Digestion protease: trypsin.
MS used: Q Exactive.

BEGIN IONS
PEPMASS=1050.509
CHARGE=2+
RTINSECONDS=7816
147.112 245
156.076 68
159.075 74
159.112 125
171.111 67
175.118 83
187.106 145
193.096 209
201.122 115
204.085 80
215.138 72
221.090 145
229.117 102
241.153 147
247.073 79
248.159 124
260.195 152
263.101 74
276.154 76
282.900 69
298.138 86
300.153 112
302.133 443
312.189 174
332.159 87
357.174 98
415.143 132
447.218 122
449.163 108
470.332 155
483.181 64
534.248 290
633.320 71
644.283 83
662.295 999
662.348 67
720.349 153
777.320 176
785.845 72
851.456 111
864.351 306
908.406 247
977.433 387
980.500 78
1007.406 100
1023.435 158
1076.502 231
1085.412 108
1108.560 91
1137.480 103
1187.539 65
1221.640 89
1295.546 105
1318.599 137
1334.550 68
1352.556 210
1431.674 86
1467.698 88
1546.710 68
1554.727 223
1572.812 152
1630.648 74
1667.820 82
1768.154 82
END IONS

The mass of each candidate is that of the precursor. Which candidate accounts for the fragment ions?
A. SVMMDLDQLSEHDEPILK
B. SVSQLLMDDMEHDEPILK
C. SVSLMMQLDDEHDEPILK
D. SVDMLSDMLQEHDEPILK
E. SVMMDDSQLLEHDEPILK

D = SVDMLSDMLQEHDEPILK.

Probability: 90%
Peak assignments: 302.133 = b3; 977.433 = b17²⁺; 864.351 = b15²⁺; 147.112 = y1; 1554.727 = y13; 470.332 = y4; 260.195 = y2; 187.106 = b2; 159.112 = a2; 851.456 = y7; 1108.560 = y9; 1221.640 = y10; 1467.698 = y12; 332.159 = int. MLS; 1667.820 = y14; 980.500 = y8; 1630.648 = b14